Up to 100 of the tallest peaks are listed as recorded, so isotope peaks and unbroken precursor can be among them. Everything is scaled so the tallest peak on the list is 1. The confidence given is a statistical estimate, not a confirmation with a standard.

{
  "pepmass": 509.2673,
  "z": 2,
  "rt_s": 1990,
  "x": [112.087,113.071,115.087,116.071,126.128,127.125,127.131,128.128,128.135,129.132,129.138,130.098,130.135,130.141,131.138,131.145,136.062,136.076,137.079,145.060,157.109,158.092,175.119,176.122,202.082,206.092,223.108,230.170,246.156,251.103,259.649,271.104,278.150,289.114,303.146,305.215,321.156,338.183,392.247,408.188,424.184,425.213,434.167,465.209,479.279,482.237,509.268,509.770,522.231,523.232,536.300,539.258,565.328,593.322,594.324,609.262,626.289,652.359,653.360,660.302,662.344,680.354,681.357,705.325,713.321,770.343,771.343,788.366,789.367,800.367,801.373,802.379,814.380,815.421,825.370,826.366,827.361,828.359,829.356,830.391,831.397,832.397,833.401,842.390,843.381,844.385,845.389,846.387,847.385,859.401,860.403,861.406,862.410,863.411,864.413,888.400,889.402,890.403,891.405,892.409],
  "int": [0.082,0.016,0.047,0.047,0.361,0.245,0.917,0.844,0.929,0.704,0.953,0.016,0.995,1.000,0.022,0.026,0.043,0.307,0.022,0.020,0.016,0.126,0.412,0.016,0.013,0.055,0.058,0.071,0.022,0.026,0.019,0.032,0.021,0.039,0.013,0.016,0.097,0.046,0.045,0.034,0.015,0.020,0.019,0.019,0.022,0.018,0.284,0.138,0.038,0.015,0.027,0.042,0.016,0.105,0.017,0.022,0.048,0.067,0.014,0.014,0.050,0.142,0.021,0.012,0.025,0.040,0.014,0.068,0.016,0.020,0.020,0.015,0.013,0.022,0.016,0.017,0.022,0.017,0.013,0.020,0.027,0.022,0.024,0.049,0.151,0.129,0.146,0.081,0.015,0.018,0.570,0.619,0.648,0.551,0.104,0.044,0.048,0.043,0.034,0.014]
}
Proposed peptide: (tmtpro)-SSGGSYR (confidence 99%)
Precursor error: -1.1 ppm
Matched intensity: 69%
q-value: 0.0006
Source protein: Cold-inducible RNA-binding protein (CIRBP, Q14011)
Taxon: Homo sapiens
Precursor neutral mass: 1016.520 Da
Peaks accounted for:
imm(R-17): 112.09
tag reporter: 126.13
tag reporter: 127.13
tag reporter: 127.13
tag reporter: 128.13
tag reporter: 128.14
tag reporter: 129.13
tag reporter: 129.14
tag reporter: 130.14
tag reporter: 130.14
tag reporter: 131.14
tag reporter: 131.15
imm(Y): 136.08
imm(Y) M+1: 137.08
y1-18: 157.11
y1-17: 158.09
y1: 175.12
y1 M+1: 176.12
int(SGG): 202.08
int(SGGS): 289.11
whole tag: 305.22
y2-17: 321.16
y2: 338.18
b1: 392.25
y3-17: 408.19
y3: 425.21
y4-17: 465.21
b2: 479.28
y4: 482.24
p^2+: 509.27
p^2+ M+1: 509.77
y5-17: 522.23
y5-17 M+1: 523.23
b3: 536.30
y5: 539.26
a4: 565.33
b4: 593.32
b4 M+1: 594.32
y6-17: 609.26
y6: 626.29
a5: 652.36
a5 M+1: 653.36
b5-18: 662.34
b5: 680.35
b5 M+1: 681.36

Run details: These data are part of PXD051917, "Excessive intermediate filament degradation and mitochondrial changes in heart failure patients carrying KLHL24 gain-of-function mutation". Sample species: Homo sapiens. enzyme=trypsin. Fragmentation by HCD; spectra measured on Orbitrap Exploris 480.